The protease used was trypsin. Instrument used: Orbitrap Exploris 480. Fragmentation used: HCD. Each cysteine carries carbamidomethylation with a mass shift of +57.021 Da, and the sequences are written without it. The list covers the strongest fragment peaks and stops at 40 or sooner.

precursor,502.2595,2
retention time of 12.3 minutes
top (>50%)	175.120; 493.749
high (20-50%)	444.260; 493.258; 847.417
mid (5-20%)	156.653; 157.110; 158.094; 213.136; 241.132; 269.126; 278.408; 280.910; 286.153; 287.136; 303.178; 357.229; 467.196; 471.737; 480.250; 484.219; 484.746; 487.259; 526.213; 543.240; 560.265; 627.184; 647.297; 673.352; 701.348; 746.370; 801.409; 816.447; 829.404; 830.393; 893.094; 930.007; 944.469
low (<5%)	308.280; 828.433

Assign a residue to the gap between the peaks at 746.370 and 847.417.
A residue mass of 101.048, that of threonine (T), matches the observed gap of 101.047.

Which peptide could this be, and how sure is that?
- RTVSPCQR | almost certain

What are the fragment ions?
175.120 y1 | 303.178 y2 | 560.265 y4 | 647.297 y5 | 746.370 y6 | 847.417 y7 | 357.229 b3 | 444.260 b4 | 701.348 b6 | 829.404 b7 | 157.110 y1-H2O | 158.094 y1-NH3 | 286.153 y2-NH3 | 543.240 y4-NH3 | 830.393 y7-NH3 | 241.132 b2-NH3 | 673.352 a6 | 801.409 a7 | 493.258 parent-H2O^2+ | 493.749 parent-NH3^2+

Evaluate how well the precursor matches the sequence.
Against the calculated m/z of 502.2587, the error is +1.5 ppm.